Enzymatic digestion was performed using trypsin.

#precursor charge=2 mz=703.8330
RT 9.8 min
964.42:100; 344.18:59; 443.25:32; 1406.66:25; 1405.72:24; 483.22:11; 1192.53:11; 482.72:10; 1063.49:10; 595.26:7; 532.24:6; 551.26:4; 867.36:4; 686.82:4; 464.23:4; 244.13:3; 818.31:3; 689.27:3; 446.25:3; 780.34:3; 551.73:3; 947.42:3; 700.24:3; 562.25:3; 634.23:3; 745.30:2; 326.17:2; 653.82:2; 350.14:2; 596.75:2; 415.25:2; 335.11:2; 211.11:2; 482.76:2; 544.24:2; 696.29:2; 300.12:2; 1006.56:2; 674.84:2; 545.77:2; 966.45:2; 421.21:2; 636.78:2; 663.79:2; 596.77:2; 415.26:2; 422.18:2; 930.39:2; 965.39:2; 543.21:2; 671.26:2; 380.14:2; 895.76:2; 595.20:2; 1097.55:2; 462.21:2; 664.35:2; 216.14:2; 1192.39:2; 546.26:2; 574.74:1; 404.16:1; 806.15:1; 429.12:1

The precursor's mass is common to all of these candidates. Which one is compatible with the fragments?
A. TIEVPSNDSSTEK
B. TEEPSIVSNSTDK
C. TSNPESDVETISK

A.

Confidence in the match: 99%
Fragment annotation:
- 964.42: y9
- 344.18: b3
- 443.25: b4
- 1406.66: p
- 483.22: y9++ M+1
- 1192.53: y11
- 482.72: y9++
- 1063.49: y10
- 532.24: y10++
- 551.26: y5
- 867.36: y8
- 464.23: y4
- 780.34: y7
- 326.17: b3-H2O
- 596.77: y11++